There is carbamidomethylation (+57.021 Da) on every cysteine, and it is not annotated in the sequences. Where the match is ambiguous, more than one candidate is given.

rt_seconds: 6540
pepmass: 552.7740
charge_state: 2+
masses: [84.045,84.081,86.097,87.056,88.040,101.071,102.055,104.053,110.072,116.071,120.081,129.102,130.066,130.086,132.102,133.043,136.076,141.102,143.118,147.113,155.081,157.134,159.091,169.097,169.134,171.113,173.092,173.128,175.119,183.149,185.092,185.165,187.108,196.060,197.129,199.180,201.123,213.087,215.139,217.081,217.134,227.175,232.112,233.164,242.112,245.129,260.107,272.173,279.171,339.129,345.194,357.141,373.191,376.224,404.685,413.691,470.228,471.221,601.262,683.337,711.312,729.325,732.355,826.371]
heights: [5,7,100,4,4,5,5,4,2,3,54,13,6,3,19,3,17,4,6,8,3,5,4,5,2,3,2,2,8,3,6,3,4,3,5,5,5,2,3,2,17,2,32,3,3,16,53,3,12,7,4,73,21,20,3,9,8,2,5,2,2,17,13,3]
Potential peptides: {"CVIPGSDPFL": 0.98}
PTMs: only the fixed ones; Molecular formula: C50H77N11O15S; Monoisotopic mass: 1103.5321 Da; Bonds covered: 5 of 9; Source protein: Phospholipase A2 (PLA2G1B, P04054); Location: 33-42; Observed mass: 1103.533 Da; Stretches of unproven order: C1-V2, P4-D7
Peak assignments: 132.102 is y_1; 279.171 is y_2; 376.224 is y_3; 732.355 is y_7; 260.107 is b_2; 373.191 is b_3; 729.325 is b_7; 826.371 is b_8; 711.312 is b_7-H2O; 133.043 is a_1; 232.112 is a_2; 345.194 is a_3; 155.081 is internal PG; 185.092 is internal DP-CO; 213.087 is internal DP; 217.134 is internal PF-CO; 242.112 is internal PGS; 245.129 is internal PF; 357.141 is internal PGSD; 601.262 is internal PGSDPF; 86.097 is imm. L/I; 88.040 is imm. D; 120.081 is imm. F

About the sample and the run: The enzyme used for digestion was trypsin.